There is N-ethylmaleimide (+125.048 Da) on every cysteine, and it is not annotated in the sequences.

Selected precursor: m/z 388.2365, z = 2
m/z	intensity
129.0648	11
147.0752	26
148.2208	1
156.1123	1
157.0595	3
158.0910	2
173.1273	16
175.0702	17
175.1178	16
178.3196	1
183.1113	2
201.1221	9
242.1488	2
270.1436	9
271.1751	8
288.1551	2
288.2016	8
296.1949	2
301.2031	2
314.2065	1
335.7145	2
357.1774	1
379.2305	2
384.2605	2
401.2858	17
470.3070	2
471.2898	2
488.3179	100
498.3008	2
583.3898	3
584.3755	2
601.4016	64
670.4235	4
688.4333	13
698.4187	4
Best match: SSLSLLR [possible, 45%] or SSLSLIR [possible, 45%] or SSLSILR [unlikely, 10%]
Annotated peaks (best match):
  147.0752 a2
  157.0595 b2-H2O
  158.0910 y1-NH3
  173.1273 internal-SL-CO
  175.0702 b2
  175.1178 y1
  183.1113 internal-SL-H2O
  201.1221 internal-SL
  270.1436 b3-H2O
  271.1751 y2-NH3
  288.1551 b3
  288.2016 y2
  296.1949 internal-LSL-H2O
  301.2031 y5(2+)
  314.2065 internal-LSL
  335.7145 y6-H2O(2+)
  357.1774 b4-H2O
  379.2305 p-H2O(2+)
  384.2605 y3-NH3
  401.2858 y3
  470.3070 y4-H2O
  471.2898 y4-NH3
  488.3179 y4
  583.3898 y5-H2O
  584.3755 y5-NH3
  601.4016 y5
  670.4235 y6-H2O
  688.4333 y6

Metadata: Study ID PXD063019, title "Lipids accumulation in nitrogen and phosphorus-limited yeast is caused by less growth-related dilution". Species listed for the study: Yarrowia lipolytica and Rhodotorula toruloides. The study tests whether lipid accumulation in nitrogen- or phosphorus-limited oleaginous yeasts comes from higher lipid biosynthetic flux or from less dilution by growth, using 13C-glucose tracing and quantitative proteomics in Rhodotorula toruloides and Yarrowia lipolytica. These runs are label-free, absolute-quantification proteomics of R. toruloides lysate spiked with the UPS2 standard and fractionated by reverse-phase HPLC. Sample conditions: strain: IFO0880; material: cells; method: label-free data-dependent acquisition, Orbitrap Fusion Lumos. The sample was digested using trypsin. Precursors were fragmented using HCD.